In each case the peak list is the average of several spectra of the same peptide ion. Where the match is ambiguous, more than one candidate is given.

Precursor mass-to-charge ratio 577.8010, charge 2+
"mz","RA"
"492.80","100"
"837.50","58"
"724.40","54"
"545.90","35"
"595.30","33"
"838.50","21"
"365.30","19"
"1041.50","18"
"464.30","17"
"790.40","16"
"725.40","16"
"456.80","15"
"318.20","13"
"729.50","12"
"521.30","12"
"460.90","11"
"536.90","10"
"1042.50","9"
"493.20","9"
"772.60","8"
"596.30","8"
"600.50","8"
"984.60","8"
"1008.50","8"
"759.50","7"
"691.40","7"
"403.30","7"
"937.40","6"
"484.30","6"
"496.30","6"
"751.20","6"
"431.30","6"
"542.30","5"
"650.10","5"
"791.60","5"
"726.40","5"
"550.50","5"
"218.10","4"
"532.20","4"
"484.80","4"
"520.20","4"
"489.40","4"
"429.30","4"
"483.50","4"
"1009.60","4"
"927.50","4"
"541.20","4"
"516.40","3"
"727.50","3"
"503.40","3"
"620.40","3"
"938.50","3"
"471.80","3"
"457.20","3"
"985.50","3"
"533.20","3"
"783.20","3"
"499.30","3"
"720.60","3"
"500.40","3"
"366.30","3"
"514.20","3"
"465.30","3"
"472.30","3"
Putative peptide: LGM(ox)LEMVFAK
ID confidence: very strong, 99%
Chemical formula: C52H87N11O14S2
Calculated monoisotopic mass: 1153.5875 Da
Intensity explained: 68%
Protein match: Phosphoenolpyruvate carboxylase (ppc, P00864)
Protein's organism: Escherichia coli
Peak assignments:
m/z 218.10: y2
m/z 318.20: b3
m/z 365.30: y3
m/z 366.30: y3 M+1
m/z 403.30: a4
m/z 431.30: b4
m/z 464.30: y4
m/z 465.30: y4 M+1
m/z 492.80: y8(2+)
m/z 521.30: y9(2+)
m/z 542.30: b5-18
m/z 595.30: y5
m/z 596.30: y5 M+1
m/z 691.40: b6
m/z 724.40: y6
m/z 725.40: y6 M+1
m/z 790.40: b7
m/z 791.60: b7 M+1
m/z 837.50: y7
m/z 838.50: y7 M+1
m/z 937.40: b8
m/z 938.50: b8 M+1
m/z 984.60: y8
m/z 985.50: y8 M+1
m/z 1008.50: b9
m/z 1009.60: b9 M+1
m/z 1041.50: y9
m/z 1042.50: y9 M+1

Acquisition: Origin (species): Escherichia coli. Method used for fragmentation: CID. Fragment masses are of low resolution, good to about 0.5 m/z.